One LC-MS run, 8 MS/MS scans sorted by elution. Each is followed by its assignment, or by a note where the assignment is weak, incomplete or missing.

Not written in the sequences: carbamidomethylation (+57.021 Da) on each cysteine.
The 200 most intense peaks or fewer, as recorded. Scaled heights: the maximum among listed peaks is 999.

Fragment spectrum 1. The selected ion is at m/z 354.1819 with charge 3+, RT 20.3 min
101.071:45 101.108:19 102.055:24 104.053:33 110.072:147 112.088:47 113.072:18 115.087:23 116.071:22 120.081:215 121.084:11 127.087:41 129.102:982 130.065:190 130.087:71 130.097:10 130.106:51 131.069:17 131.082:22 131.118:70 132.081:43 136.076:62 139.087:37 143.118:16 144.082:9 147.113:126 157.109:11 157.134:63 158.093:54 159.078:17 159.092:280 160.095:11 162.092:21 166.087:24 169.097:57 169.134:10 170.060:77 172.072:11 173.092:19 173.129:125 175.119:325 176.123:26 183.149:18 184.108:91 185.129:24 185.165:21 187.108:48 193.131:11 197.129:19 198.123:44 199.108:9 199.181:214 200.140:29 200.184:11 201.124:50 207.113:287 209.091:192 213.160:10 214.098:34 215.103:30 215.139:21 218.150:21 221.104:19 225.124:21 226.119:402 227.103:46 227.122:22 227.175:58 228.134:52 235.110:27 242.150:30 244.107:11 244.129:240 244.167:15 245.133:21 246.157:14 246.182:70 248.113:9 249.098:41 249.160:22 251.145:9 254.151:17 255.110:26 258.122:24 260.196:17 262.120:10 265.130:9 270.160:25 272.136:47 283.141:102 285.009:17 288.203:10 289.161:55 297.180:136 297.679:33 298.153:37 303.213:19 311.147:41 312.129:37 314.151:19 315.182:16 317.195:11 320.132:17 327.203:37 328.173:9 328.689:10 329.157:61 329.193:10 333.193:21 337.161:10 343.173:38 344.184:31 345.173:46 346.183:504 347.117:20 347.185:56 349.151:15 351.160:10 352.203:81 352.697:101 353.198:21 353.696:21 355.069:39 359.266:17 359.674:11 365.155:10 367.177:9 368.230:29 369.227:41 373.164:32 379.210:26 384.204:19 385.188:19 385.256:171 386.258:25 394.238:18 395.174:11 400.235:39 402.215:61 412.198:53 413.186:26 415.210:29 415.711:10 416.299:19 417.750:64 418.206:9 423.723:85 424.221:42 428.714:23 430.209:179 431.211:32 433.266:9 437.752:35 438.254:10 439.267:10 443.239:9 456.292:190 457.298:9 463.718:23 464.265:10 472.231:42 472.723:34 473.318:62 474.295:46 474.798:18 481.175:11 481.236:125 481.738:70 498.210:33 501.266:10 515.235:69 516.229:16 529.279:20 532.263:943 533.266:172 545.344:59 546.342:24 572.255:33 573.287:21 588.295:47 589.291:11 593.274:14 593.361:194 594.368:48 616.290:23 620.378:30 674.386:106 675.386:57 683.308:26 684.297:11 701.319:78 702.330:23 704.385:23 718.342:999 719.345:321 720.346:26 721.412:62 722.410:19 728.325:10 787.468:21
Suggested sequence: VDKWWGNR - 0.99
Modified residues: none
Chemical formula: C49H69N15O12
Precursor mass error: -1.1 ppm
Explained intensity: 38%
Cleavages seen: 7 of 7
Neutral mass: 1059.524 Da
Peak assignments:
y1	175.119
y2	289.161
y3	346.183
y4	532.263
y5	718.342
y5++	359.674
y6++	423.723
y7++	481.236
b4	529.279
y1-H2O	157.109
y1-NH3	158.093
y2-NH3	272.136
y3-H2O	328.173
y3-NH3	329.157
y4-NH3	515.235
y4-NH3++	258.122
y5-NH3	701.319
y5-NH3++	351.160
y6-NH3++	415.210
y7-H2O++	472.231
y7-NH3++	472.723
a2	187.108
internal-DKW	430.209
internal-DKWW	616.290
imm. K	101.108
imm. R-NH3	112.088
imm. W	159.092
imm. W isotope	160.095
y1 isotope	176.123
y3 isotope	347.185
y6-NH3++ isotope	415.711
y6++ isotope	424.221
internal-DKW isotope	431.211
y7++ isotope	481.738
y4 isotope	533.266
y5 isotope	719.345
y5 2nd isotope	720.346

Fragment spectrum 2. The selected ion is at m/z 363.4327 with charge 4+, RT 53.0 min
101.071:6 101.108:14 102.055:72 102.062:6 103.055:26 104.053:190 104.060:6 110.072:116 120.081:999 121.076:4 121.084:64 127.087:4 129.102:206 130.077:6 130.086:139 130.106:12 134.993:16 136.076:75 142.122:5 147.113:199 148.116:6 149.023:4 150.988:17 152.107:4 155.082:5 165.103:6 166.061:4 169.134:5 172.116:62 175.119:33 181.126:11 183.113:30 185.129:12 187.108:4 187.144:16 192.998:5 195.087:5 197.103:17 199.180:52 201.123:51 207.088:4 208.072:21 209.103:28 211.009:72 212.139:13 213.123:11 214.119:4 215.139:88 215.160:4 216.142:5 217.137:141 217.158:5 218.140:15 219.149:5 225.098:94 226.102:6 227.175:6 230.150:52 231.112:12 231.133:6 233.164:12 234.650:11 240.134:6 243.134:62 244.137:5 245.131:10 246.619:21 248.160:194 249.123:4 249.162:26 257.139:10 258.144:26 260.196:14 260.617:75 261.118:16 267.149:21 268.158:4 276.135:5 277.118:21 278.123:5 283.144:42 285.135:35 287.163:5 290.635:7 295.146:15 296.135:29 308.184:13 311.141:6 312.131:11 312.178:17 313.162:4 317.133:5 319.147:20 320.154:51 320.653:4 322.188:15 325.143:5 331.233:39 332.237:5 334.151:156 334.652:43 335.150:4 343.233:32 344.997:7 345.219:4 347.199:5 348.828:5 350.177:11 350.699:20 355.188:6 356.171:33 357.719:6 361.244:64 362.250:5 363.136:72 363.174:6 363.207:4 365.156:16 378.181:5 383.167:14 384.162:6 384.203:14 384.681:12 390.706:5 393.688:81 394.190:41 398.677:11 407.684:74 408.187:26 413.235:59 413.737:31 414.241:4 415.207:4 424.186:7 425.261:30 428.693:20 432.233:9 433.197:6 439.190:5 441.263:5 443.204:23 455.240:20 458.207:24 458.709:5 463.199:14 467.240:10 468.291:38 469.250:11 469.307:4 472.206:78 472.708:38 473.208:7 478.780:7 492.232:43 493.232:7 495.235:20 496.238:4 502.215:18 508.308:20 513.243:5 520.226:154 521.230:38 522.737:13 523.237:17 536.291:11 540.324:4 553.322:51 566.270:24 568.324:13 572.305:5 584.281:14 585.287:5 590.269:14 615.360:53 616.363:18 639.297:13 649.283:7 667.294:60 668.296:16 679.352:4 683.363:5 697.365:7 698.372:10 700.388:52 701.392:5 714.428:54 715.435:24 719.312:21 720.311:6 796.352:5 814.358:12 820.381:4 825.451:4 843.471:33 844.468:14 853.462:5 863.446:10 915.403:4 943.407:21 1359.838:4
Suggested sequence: SHSAHFFEFLTK - 0.99
Modified residues: none
Chemical formula: C69H95N17O18
Precursor mass error: -1.7 ppm
Explained intensity: 60%
Cleavages seen: 10 of 11
Neutral mass: 1449.702 Da
Peak assignments:
y1	147.113
y2	248.160
y3	361.244
y3++	181.126
y4	508.308
b2	225.098
b3	312.131
b4	383.167
b5	520.226
b5++	260.617
b6	667.294
b6++	334.151
b7	814.358
b7++	407.684
b8	943.407
b8++	472.206
y1-H2O	129.102
y1-NH3	130.086
y2-H2O	230.150
y2-NH3	231.133
y3-H2O	343.233
y6-NH3++	384.203
b2-H2O	207.088
b4-H2O	365.156
b5-H2O	502.215
b6-H2O	649.283
b6-H2O++	325.143
b7-H2O	796.352
b7-H2O++	398.677
b8-H2O++	463.199
a2	197.103
a5	492.232
a6	639.297
internal-LT-CO	187.144
internal-AH	209.103
internal-LT	215.139
internal-FE-CO	249.123
internal-HF-CO	257.139
internal-FF-CO	267.149
internal-FE	277.118
internal-HSA-H2O	278.123
internal-HF	285.135
internal-FF	295.146
internal-HSA	296.135
internal-AHF	356.171
internal-FFE	424.186
internal-HSAH	433.197
internal-SAHF	443.204
imm. K	101.108
imm. E	102.055
imm. H	110.072
imm. F	120.081
imm. F isotope	121.084
y1-H2O isotope	130.106
y1 isotope	148.116
internal-LT isotope	216.142
b2 isotope	226.102
y2 isotope	249.162
b5++ isotope	261.118
b6++ isotope	334.652
y3 isotope	362.250
b7++ isotope	408.187
b8++ isotope	472.708
b8++ 2nd isotope	473.208
a5 isotope	493.232
b5 isotope	521.230
b6 isotope	668.296
Probably mixed in: MLEVFHAIK, charge 3, m/z 363.20; its peaks: b2 245.131, y2 260.196, y3 331.233, y4 468.291, y5 615.360, y6 714.428, y7 843.471

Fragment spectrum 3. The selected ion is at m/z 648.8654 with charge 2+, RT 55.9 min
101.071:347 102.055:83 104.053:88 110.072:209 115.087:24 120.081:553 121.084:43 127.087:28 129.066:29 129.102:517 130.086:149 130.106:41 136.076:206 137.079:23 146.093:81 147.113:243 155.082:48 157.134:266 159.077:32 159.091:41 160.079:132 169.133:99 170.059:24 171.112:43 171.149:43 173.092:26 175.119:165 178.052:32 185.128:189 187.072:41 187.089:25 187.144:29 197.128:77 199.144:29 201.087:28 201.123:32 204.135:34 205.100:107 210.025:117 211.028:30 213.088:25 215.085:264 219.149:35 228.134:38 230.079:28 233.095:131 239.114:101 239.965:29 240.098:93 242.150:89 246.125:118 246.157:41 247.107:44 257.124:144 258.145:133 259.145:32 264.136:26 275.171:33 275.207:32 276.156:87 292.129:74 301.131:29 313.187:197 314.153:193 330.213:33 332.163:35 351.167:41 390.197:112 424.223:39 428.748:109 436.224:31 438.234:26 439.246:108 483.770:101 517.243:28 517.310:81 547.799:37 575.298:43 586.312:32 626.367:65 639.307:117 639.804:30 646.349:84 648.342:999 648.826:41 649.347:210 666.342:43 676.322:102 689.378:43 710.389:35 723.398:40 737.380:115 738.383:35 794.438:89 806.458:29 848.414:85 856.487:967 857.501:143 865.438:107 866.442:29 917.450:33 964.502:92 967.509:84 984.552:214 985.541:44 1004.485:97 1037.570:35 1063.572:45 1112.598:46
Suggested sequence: ALQQPLEQLTR - 0.99
Modified residues: none
Chemical formula: C56H97N17O18
Precursor mass error: -2.7 ppm
Explained intensity: 27%
Cleavages seen: 6 of 10
Neutral mass: 1295.716 Da
Peak assignments:
y1	175.119
y4	517.310
y5	646.349
y7	856.487
y7++	428.748
y8	984.552
y9	1112.598
b2	185.128
b3	313.187
y8-NH3	967.509
y8-H2O++	483.770
y9-H2O++	547.799
b4-NH3	424.223
a2	157.134
imm. Q	101.071
imm. E	102.055

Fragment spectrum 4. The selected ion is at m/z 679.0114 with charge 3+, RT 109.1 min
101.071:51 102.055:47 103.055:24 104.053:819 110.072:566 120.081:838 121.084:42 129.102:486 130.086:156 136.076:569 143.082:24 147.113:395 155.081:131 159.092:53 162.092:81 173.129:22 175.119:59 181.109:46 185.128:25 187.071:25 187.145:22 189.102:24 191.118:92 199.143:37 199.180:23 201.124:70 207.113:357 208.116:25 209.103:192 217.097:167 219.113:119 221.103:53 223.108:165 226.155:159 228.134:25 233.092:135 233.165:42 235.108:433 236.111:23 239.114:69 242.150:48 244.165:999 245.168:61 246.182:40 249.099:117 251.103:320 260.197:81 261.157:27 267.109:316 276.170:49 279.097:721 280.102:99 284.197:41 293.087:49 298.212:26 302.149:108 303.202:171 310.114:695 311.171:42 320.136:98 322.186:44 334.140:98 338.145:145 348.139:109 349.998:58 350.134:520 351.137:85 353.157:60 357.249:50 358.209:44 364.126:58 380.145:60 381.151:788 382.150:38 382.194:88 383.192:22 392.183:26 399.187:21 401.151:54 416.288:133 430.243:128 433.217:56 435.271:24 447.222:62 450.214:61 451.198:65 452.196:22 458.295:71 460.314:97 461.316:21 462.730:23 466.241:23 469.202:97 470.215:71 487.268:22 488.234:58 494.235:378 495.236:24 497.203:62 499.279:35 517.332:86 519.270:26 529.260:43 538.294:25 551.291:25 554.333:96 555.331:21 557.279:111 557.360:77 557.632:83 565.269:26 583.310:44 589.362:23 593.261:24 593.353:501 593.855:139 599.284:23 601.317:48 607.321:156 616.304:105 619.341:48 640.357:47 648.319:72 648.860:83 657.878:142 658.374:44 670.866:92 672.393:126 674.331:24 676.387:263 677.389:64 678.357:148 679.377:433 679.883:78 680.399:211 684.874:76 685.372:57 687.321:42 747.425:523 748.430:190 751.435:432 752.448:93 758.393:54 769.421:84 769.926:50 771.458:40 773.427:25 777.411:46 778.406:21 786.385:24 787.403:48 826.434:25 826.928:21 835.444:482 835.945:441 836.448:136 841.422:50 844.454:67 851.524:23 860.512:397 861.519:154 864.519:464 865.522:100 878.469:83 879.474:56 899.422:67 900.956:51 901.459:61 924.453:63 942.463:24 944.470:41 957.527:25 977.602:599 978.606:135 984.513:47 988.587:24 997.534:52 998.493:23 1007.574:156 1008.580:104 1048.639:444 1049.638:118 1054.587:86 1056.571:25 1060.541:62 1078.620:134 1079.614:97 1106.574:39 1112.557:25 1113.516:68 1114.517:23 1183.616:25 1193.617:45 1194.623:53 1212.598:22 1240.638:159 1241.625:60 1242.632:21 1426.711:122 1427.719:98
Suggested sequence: FSMPGFKGEGPEVDVTLPK - 0.99
Modified residues: none
Chemical formula: C93H143N21O28S
Precursor mass error: -0.4 ppm
Explained intensity: 29%
Cleavages seen: 16 of 18
Neutral mass: 2034.012 Da
Peak assignments:
y1	147.113
y2	244.165
y3	357.249
y4	458.295
y5	557.360
y6	672.393
y7	771.458
y9++	499.279
y10	1054.587
y11	1183.616
y12	1240.638
y13++	684.874
y14++	758.393
y16++	835.444
y17++	900.956
y18++	944.470
b2	235.108
y1-H2O	129.102
y1-NH3	130.086
y2-H2O	226.155
y10-NH3++	519.270
y11-H2O++	583.310
y16-H2O++	826.434
b2-H2O	217.097
b3-H2O	348.139
a2	207.113
internal-PGF	302.149
internal-GPEV	383.192
internal-PGFK	430.243
internal-PGFKG	487.268
imm. E	102.055
imm. M	104.053
imm. F	120.081
imm. F isotope	121.084
a2 isotope	208.116
b2 isotope	236.111
y2 isotope	245.168
y13++ isotope	685.372
y16-H2O++ isotope	826.928
y16++ isotope	835.945
y16++ 2nd isotope	836.448
y17++ isotope	901.459

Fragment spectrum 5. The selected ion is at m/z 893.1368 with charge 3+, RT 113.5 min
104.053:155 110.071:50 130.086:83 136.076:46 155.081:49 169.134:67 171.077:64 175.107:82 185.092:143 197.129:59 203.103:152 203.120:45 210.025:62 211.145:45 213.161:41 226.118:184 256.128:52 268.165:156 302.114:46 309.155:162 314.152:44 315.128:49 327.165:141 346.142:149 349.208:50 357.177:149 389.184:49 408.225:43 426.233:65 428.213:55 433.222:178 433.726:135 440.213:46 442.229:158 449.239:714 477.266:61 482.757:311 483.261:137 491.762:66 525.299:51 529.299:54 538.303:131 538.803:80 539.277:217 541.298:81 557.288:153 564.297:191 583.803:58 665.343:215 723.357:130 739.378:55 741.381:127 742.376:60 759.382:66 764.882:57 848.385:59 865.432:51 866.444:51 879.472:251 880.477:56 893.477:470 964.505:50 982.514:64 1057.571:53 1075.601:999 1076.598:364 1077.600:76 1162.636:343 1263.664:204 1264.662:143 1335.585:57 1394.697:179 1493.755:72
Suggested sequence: TTPSATSLPQTVVMTSPVTLTSQTTK - 0.90
Modified residues: none
Chemical formula: C114H197N29O42S
Precursor mass error: -0.2 ppm
Explained intensity: 57%
Cleavages seen: 12 of 25
Neutral mass: 2676.389 Da
Peak assignments:
y3	349.208
y3++	175.107
y4	477.266
y5	564.297
y6	665.343
y8	879.472
y10	1075.601
y10++	538.303
y11	1162.636
y12	1263.664
y13	1394.697
y14	1493.755
b2	203.103
b8	759.382
y1-NH3	130.086
y10-H2O	1057.571
y10-H2O++	529.299
b2-H2O	185.092
b5-H2O	440.213
b8-H2O	741.381
internal-PV-CO	169.134
internal-PV	197.129
internal-LP	211.145
internal-PQ	226.118
internal-PSA	256.128
internal-PQT-H2O	309.155
internal-PQT	327.165
internal-TPSA	357.177
internal-SLPQ	426.233
internal-PQTVV	525.299
internal-PSATSL	557.288
imm. M	104.053
y10++ isotope	538.803
y8 isotope	880.477
y10 isotope	1076.598
y10 2nd isotope	1077.600
y12 isotope	1264.662

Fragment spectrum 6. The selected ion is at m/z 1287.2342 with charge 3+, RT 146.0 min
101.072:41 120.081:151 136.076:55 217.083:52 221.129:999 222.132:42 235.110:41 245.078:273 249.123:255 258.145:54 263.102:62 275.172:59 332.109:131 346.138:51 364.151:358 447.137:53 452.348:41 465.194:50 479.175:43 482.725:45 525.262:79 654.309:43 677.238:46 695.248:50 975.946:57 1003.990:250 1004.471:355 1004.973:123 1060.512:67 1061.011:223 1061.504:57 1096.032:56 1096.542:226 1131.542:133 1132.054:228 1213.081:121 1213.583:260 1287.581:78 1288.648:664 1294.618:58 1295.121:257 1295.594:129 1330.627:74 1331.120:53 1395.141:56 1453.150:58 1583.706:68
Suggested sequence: TFDESDFDDEAYYAALGTRPPINMEELDESYQK - 0.90
Modified residues: none
Chemical formula: C169H243N39O63S
Precursor mass error: +2.0 ppm
Explained intensity: 57%
Cleavages seen: 12 of 32
Neutral mass: 3858.681 Da
Peak assignments:
y2	275.172
y4	525.262
y5	654.309
y17++	1003.990
y18++	1060.512
y19++	1096.032
y20++	1131.542
y21++	1213.081
y22++	1294.618
b2	249.123
b3	364.151
b6	695.248
y2-NH3	258.145
b3-H2O	346.138
b6-H2O	677.238
a2	221.129
internal-ES	217.083
internal-DE	245.078
internal-FD	263.102
internal-DES	332.109
internal-DESD	447.137
internal-FDES	479.175
imm. Q	101.072
imm. F	120.081
imm. Y	136.076
a2 isotope	222.132
y21++ isotope	1213.583

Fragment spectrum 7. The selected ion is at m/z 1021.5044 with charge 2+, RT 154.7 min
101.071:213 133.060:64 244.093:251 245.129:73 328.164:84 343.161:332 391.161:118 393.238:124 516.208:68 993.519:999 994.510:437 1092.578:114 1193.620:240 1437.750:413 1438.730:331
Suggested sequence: VDQFDPFTVPTISFICR - 0.90
Modified residues: only the fixed ones
Chemical formula: C94H140N22O27S
Precursor mass error: -1.8 ppm
Explained intensity: 71%
Cleavages seen: 5 of 16
Neutral mass: 2040.994 Da
Peak assignments:
y8	993.519
y9	1092.578
y10	1193.620
y12	1437.750
b3	343.161
internal-DQ	244.093
internal-PF	245.129
internal-DQF	391.161
imm. Q	101.071

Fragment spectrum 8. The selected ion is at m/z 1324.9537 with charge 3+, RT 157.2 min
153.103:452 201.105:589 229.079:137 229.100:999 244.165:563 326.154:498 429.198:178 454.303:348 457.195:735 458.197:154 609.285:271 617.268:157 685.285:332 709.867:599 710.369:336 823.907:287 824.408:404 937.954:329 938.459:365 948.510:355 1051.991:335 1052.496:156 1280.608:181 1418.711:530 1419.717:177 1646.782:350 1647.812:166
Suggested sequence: GGSGGFTAPVGGPDGTVPMPMPMPMPMPSANTPFSYPLPK - 0.60; else none of these - 0.40
Neutral mass: 3971.839 Da
Peak assignments:
y2	244.165
y4	454.303
y8	948.510
y13	1418.711
y13++	709.867
y15	1646.782
y15++	823.907
y17++	937.954
y19++	1051.991
b8-H2O	617.268
internal-PMPMPM	685.285
y13++ isotope	710.369
y15++ isotope	824.408
y17++ isotope	938.459
y19++ isotope	1052.496
y13 isotope	1419.717

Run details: The biological material was derived from Homo sapiens. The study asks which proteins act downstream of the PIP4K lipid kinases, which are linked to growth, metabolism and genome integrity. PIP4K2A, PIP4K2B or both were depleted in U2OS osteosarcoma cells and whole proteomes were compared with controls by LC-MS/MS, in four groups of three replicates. Sample details: strain: U2OS; material: cells. Enzyme used for proteolysis: trypsin. Recorded on Q Exactive.